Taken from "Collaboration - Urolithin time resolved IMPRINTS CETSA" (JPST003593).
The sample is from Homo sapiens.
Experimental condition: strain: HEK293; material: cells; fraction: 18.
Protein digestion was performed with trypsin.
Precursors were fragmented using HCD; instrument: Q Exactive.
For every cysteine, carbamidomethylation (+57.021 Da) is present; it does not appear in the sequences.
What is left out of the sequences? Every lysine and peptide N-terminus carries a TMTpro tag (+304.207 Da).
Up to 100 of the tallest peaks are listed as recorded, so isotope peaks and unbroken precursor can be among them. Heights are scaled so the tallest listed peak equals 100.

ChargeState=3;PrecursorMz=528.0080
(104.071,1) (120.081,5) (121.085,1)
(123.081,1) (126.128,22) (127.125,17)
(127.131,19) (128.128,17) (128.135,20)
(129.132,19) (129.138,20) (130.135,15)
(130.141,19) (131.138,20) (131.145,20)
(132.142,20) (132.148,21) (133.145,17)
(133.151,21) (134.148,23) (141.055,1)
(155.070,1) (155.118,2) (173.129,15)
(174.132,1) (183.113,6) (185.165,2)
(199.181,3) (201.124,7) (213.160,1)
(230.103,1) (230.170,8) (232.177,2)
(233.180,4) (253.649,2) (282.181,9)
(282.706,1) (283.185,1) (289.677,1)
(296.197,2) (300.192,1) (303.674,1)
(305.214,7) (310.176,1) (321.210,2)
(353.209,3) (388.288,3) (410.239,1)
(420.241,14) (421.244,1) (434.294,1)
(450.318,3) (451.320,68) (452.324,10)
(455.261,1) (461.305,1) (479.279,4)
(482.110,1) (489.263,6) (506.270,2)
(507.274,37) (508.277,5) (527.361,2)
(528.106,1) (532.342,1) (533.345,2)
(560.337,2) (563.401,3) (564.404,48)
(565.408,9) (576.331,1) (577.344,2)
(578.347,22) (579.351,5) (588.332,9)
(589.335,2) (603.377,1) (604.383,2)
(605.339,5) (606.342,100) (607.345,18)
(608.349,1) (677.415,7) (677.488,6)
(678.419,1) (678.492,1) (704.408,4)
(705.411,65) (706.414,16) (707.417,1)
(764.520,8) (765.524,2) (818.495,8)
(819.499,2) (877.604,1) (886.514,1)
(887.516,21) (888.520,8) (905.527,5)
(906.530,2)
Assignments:
- 451.320: y1 +K
- 564.404: y2 +L
- 282.706: y2(2+)
- 677.488: y3 +L
- 764.520: y4 +S
- 877.604: y5 +L
- 420.241: b1 +D
- 507.274: b2 +S
- 606.342: b3 +V
- 705.411: b4 +V
- 818.495: b5 +L
- 905.527: b6 +S
- 434.294: y1-NH3
- 489.263: b2-H2O
- 588.332: b3-H2O
- 887.516: b6-H2O
- 479.279: a2
- 578.347: a3
- 677.415: a4
- 173.129: int(LS-CO)
- 183.113: int(LS-H2O)
- 185.165: int(VL-CO)
- 201.124: int(LS)
- 213.160: int(VL)
- 282.181: int(VLS-H2O)
- 300.192: int(VLS)
- 305.214: tag ion
- 126.128: reporter
- 127.125: reporter
- 127.131: reporter
- 128.128: reporter
- 128.135: reporter
- 129.132: reporter
- 129.138: reporter
- 130.135: reporter
- 130.141: reporter
- 131.138: reporter
- 131.145: reporter
- 132.142: reporter
- 132.148: reporter
- 133.145: reporter
- 133.151: reporter
- 134.148: reporter
- 174.132: int(LS-CO) iso1
- 283.185: int(VLS-H2O) iso1
- 421.244: b1 iso1
- 452.324: y1 iso1
- 508.277: b2 iso1
- 565.408: y2 iso1
- 579.351: a3 iso1
- 589.335: b3-H2O iso1
- 607.345: b3 iso1
- 608.349: b3 iso2
- 678.419: a4 iso1
- 678.492: y3 iso1
- 706.414: b4 iso1
- 707.417: b4 iso2
- 765.524: y4 iso1
- 819.499: b5 iso1
- 888.520: b6-H2O iso1
- 906.530: b6 iso1
Call: DSVVLSLLK [confident, 99%]
Elemental formula: C60[13C]14H130N12[15N]4O20 | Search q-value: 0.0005 | Protein: Centromere/kinetochore protein zw10 homolog (ZW10, O43264) | Protein positions: 102-110 | Protein's organism: Homo sapiens | Order taken from the database: none